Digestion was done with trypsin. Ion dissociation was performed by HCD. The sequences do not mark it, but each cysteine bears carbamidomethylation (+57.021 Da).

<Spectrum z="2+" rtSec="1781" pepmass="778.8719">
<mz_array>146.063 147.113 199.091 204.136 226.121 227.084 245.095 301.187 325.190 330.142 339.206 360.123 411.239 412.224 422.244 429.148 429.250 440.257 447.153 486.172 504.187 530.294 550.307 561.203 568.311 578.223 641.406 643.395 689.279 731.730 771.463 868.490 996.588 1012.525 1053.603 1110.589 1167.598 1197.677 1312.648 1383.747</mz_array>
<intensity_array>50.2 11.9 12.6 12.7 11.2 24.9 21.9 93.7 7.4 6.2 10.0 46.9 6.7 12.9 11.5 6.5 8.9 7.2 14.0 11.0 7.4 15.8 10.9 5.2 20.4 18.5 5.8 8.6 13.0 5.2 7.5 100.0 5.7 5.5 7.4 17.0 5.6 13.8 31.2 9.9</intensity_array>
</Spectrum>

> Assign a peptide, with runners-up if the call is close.
(ac)-MADSGGQPQLTQPGK [0.99]

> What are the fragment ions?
{"146.06": "a1+", "147.11": "y1+", "204.14": "y2+", "226.12": "internal QP", "227.08": "b2-H2O+", "245.10": "b2+", "301.19": "y3+", "330.14": "internal SGGQ", "339.21": "internal PQL", "360.12": "b3+", "411.24": "y4-H2O+", "412.22": "y4-NH3+", "429.15": "b4-H2O+", "429.25": "y4+", "447.15": "b4+", "486.17": "b5-H2O+", "530.29": "y5+", "561.20": "b6+", "568.31": "internal PQLTQ", "868.49": "y8+", "1110.59": "y11+", "1312.65": "y13+"}

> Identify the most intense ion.
The peak at m/z 868.490 is assigned to y8+, which represents the last 8 residues (PQLTQPGK), charge 1+.

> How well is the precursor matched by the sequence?
By calculation the m/z is 778.8723, which means an error of -0.5 ppm.